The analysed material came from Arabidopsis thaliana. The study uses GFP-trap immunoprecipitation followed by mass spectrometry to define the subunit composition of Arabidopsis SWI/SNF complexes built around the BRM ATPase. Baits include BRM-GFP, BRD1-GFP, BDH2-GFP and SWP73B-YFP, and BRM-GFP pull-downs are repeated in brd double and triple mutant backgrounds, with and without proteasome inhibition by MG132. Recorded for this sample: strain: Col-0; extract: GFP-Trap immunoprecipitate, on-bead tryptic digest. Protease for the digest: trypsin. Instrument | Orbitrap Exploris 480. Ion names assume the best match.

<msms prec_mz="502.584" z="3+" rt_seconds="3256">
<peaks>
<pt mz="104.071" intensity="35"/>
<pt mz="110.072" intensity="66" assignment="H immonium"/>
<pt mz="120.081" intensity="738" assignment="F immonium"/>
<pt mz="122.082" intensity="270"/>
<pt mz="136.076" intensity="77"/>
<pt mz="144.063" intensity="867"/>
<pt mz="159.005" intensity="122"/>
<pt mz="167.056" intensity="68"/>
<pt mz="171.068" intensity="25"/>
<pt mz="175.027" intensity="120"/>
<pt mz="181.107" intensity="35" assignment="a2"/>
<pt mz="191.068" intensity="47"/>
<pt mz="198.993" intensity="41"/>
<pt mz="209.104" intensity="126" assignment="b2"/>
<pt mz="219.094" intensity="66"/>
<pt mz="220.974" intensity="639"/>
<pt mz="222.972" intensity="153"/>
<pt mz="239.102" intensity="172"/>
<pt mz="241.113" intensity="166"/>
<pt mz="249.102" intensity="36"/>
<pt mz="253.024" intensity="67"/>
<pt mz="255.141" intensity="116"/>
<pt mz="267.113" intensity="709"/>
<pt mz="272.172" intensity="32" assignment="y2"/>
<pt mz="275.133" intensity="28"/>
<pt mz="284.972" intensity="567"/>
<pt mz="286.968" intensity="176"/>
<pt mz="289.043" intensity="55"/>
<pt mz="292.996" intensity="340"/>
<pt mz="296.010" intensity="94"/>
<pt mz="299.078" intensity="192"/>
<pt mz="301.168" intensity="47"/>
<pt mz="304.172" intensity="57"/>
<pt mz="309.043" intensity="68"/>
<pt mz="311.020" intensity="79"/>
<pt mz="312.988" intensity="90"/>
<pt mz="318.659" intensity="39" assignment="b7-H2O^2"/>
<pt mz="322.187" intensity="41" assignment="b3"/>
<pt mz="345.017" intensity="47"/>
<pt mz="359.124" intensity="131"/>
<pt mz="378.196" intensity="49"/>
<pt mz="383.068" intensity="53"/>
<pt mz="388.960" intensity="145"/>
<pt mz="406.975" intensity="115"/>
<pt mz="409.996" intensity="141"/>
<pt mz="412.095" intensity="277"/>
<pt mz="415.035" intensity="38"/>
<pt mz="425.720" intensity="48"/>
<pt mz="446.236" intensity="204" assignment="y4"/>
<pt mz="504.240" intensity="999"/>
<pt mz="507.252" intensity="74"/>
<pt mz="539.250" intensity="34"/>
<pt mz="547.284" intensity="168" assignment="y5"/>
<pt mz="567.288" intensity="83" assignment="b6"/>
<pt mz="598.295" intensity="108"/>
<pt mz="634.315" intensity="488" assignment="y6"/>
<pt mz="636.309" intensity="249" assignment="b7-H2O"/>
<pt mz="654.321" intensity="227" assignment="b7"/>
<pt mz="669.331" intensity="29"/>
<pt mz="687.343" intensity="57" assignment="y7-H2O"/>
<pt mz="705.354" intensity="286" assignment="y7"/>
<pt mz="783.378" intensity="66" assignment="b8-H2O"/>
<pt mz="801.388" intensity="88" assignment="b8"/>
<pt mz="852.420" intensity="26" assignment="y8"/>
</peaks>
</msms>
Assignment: HALSTGSFASTSSPR (prob. 99%)
Modifications: none; Elemental formula: C63H100N20O23; Bonds covered: 9 of 14; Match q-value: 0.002; Stretches of unproven order: H1-A2, S4-G6, P14-R15